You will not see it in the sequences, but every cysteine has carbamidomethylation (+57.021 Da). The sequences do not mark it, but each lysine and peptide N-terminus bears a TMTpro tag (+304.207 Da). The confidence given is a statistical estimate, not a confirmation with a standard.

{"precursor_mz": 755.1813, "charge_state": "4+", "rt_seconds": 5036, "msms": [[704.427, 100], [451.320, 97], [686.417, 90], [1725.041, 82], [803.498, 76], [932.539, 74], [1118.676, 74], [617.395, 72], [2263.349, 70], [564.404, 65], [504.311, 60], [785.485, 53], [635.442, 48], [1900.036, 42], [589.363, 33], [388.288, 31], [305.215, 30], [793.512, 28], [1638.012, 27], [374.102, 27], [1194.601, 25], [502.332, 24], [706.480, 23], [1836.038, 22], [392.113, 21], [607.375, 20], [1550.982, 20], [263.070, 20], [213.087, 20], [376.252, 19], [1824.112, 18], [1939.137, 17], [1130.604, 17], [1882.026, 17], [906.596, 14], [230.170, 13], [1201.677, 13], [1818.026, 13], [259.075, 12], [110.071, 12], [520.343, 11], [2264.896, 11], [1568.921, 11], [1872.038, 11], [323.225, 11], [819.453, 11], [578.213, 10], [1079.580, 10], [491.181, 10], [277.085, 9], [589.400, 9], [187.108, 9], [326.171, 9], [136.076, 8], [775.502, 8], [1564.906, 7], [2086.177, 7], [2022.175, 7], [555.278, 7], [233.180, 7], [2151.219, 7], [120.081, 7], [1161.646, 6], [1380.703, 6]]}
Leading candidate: AQISVEM(ox)DVSSKPDLSAALK
Reliability: confident, 99%
Next best: none
Elemental formula: C113[13C]21H228N26[15N]6O42S
Monoisotopic mass: 3016.6936 Da
Error: +0.8 ppm
Share of listed intensity explained: 86%
From protein: Neurofilament light polypeptide (Nefl, P19527)
Position in protein: 241-260
Protein's organism: Rattus norvegicus
Annotated peaks: 187.108 int. SV; 213.087 int. PD; 259.075 int. EM(ox)-H2O; 263.070 int. M(ox)D; 277.085 int. EM(ox); 305.215 cleaved tag; 326.171 int. PDL; 374.102 int. EM(ox)D-H2O; 376.252 b1; 392.113 int. EM(ox)D; 451.320 y1; 491.181 int. VEM(ox)D; 502.332 int. SK-H2O; 504.311 b2; 520.343 int. SK; 555.278 int. PDLSAA; 564.404 y2; 589.363 int. SSK-H2O; 589.400 a3; 607.375 int. SSK; 617.395 b3; 635.442 y3; 686.417 b4-H2O; 704.427 b4; 706.480 y4; 775.502 y5-H2O; 785.485 b5-H2O; 793.512 y5; 803.498 b5; 906.596 y6; 932.539 b6; 1079.580 b7; 1118.676 y8; 1130.604 b8-CH4SO; 1194.601 b8; 1380.703 b10; 1550.982 y9; 1638.012 y10; 1725.041 y11; 1824.112 y12; 1836.038 b12-CH4SO; 1872.038 a12; 1882.026 b12-H2O; 1900.036 b12; 1939.137 y13; 2022.175 y14-CH4SO; 2086.177 y14; 2151.219 y15-CH4SO

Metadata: The sample is from Rattus norvegicus. Conditions of this sample: material: hippocampus; time: young adult (8 weeks old at start); tmt mix: ethanol gavage and water gavage rats; fraction: 5. Protease used: trypsin. The instrument used was Q Exactive HF.